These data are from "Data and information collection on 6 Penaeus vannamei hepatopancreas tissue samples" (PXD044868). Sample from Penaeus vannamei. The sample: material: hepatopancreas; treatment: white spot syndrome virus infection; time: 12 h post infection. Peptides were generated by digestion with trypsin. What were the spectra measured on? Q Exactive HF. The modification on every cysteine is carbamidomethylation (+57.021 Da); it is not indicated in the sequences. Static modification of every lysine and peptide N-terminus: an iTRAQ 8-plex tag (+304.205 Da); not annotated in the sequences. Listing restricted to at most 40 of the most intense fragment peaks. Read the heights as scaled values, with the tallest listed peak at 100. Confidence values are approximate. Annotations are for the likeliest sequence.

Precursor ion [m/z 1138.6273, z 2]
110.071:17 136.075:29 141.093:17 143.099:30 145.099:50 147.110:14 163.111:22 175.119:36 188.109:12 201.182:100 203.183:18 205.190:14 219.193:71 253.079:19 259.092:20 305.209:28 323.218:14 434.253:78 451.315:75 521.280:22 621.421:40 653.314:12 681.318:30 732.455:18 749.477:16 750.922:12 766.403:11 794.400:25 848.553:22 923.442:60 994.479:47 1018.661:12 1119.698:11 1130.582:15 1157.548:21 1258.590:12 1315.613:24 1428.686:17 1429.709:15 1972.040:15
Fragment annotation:
451.315 y1
621.421 y3
749.477 y4
848.553 y5
1018.661 y7
1119.698 y8
434.253 b1
521.280 b2
681.318 b3
794.400 b4
923.442 b5
994.479 b6
1157.548 b7
1258.590 b8
1315.613 b9
1428.686 b10
732.455 y4-NH3
653.314 a3
766.403 a4
136.075 imm(Y)
305.209 cleaved tag
Candidates:
1. ESCLEAYTGIVQGLK (99%)
Theoretical neutral mass: 2275.2343 Da
Mass error: +2.5 ppm
Share of listed intensity explained: 54%
Bonds covered: 13 of 14
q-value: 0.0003